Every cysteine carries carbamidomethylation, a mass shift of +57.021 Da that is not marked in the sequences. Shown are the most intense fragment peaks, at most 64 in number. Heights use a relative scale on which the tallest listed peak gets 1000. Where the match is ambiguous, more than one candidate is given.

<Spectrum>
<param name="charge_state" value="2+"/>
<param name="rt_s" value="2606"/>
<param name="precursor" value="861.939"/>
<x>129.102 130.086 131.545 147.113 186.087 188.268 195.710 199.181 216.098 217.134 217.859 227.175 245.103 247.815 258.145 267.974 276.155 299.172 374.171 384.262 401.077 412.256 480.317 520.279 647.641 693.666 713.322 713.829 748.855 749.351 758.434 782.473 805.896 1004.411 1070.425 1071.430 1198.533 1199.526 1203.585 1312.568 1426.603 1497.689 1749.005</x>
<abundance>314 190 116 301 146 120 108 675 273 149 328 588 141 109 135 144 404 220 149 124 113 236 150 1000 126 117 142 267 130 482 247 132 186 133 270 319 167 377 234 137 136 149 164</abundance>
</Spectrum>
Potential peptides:
#1 LLANLKEM(+31.99)EEPFEK (90%)
PTMs: dioxidation on M8
Explained intensity: 58%
Organism: Homo sapiens
Neutral mass: 1721.863 Da
Stretches of unproven order: M8-E10, P11-F12
Assigned peaks: 520.279 y4; 199.181 a2; 227.175 b2; 276.155 y2; 1071.430 y8 iso1; 129.102 y1-H2O; 147.113 y1; 1070.425 y8; 412.256 b4; 1203.585 b10; 299.172 int LAN; 130.086 y1-NH3; 1198.533 y9; 374.171 int EPF; 186.087 int AN; 713.322 y11^2+; 258.145 y2-H2O; 782.473 b7; 748.855 y12^2+; 384.262 a4

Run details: The specimen is from Homo sapiens. Enzyme used for proteolysis: trypsin. Tandem mass spectra were obtained on Q Exactive by means of HCD fragmentation.